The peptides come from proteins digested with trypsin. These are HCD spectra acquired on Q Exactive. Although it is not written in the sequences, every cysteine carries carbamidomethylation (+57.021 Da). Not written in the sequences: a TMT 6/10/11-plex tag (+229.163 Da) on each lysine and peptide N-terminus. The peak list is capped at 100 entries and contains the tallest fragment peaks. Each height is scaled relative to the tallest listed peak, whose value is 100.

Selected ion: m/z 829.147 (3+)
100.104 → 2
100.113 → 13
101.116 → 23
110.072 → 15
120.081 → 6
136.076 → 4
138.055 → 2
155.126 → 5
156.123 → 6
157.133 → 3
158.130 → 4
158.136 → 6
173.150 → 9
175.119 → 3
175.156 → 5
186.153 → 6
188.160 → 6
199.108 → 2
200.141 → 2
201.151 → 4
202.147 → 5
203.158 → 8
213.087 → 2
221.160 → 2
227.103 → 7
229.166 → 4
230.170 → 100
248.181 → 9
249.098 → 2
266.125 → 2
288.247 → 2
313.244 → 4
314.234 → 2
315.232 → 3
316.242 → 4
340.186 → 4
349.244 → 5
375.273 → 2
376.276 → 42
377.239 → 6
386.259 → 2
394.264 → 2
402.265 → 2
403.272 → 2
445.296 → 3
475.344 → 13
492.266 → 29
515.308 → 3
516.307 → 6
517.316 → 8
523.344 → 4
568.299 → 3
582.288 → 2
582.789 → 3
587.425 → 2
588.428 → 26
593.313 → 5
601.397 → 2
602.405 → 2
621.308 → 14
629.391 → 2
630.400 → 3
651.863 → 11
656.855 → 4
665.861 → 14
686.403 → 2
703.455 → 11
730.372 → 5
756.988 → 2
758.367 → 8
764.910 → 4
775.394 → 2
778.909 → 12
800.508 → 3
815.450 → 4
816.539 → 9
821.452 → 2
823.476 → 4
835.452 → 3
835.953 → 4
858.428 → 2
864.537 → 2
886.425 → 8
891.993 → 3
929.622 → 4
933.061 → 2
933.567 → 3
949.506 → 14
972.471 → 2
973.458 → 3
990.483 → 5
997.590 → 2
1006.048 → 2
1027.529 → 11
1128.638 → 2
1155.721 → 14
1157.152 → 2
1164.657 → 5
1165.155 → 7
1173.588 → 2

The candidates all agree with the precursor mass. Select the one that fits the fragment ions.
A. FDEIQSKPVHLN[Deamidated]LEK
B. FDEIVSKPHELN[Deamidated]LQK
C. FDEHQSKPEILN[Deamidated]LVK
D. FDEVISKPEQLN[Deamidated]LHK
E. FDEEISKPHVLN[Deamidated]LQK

Chosen: C (FDEHQSKPEILN[Deamidated]LVK). The b and y ion matches total 6 for A, 6 for B, 24 for C, 6 for D and 6 for E.

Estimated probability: 99%
What each peak is: 110.072 is imm H; 120.081 is imm F; 199.108 is PE-CO internal; 227.103 is PE internal; 230.170 is intact tag; 266.125 is HQ internal; 340.186 is PEI internal; 349.244 is a1; 376.276 is y1; 377.239 is b1; 445.296 is SK internal; 475.344 is y2; 492.266 is b2; 568.299 is PEILN[Deamidated] internal; 588.428 is y3; 593.313 is a3; 621.308 is b3; 656.855 is b7-H2O²⁺; 665.861 is b7²⁺; 703.455 is y4; 730.372 is a4; 756.988 is y9²⁺; 758.367 is b4; 778.909 is b9²⁺; 800.508 is y10²⁺; 816.539 is y5; 823.476 is precursor-NH3³⁺; 835.452 is b10²⁺; 835.953 is b10²⁺ iso1; 858.428 is a5; 864.537 is y11²⁺; 886.425 is b5; 891.993 is b11²⁺; 929.622 is y6; 933.061 is y12²⁺; 933.567 is y12²⁺ iso1; 949.506 is b12²⁺; 973.458 is b6; 997.590 is y13²⁺; 1006.048 is b13²⁺; 1155.721 is y8